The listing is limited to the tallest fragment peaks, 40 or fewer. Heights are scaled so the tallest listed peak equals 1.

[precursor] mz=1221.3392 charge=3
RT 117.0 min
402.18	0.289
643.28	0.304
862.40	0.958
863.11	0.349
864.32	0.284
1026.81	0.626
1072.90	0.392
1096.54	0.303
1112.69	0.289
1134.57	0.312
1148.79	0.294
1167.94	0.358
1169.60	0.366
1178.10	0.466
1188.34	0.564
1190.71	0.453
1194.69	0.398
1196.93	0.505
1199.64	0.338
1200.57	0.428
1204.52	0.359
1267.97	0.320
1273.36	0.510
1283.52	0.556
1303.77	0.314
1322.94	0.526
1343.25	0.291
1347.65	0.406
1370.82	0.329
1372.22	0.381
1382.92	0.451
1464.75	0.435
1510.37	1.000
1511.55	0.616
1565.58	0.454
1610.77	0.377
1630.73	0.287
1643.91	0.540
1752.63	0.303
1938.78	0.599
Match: [TMT6plex]-GDIQPQLDSALQDVNDK[TMT6plex]YLLLEETEK[TMT6plex], fairly high
PTMs: a TMT 6/10/11-plex tag on the N-terminus, a TMT 6/10/11-plex tag on K17 and a TMT 6/10/11-plex tag on K26 | Molecular formula: C153[13C]12H268N35[15N]3O54 | Backbone bonds with an ion: 10 of 25 | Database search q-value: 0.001 | Protein match: Protein MTSS 1 (Mtss1, Q8R1S4) | Organism: Mus musculus | Measured neutral mass: 3660.996 Da | Order taken from the database: G1-D2, I3-Q4, P5-D8, S9-A10, L11-D13, V14-D16, Y18-L20, L21-E22, E23-E25
Fragment ions:
402.18	0.289 b2
643.28	0.304 b4
862.40	0.958 none
863.11	0.349 none
864.32	0.284 none
1026.81	0.626 y13 2+
1072.90	0.392 none
1096.54	0.303 b8
1112.69	0.289 none
1134.57	0.312 none
1148.79	0.294 b17 2+
1167.94	0.358 none
1169.60	0.366 none
1178.10	0.466 none
1188.34	0.564 none
1190.71	0.453 none
1194.69	0.398 none
1196.93	0.505 none
1199.64	0.338 none
1200.57	0.428 none
1204.52	0.359 y16 2+
1267.97	0.320 none
1273.36	0.510 none
1283.52	0.556 y18 2+
1303.77	0.314 none
1322.94	0.526 none
1343.25	0.291 b20 2+
1347.65	0.406 none
1370.82	0.329 none
1372.22	0.381 none
1382.92	0.451 none
1464.75	0.435 b22 2+
1510.37	1.000 y22 2+
1511.55	0.616 none
1565.58	0.454 none
1610.77	0.377 b13
1630.73	0.287 y24 2+
1643.91	0.540 b25 2+
1752.63	0.303 none
1938.78	0.599 b16

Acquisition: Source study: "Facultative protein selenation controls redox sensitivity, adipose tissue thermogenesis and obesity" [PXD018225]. Sample origin: Mus musculus. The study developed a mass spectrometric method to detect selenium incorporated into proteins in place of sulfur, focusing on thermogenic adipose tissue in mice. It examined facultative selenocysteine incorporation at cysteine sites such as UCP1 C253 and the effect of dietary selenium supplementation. Tissue homogenized with TCEP and iodoacetamide or NEM alkylation, LysC/trypsin digestion, C18 SPE; nanoLC C18 180 min gradient, data-dependent MS/MS on Orbitrap (Fusion/Velos), some experiments with TMT SPS-MS3 quantitation. Digestion protease: trypsin. Setup: LTQ Orbitrap Velos, CID. Low-resolution MS/MS; allow 0.5 m/z on fragment masses.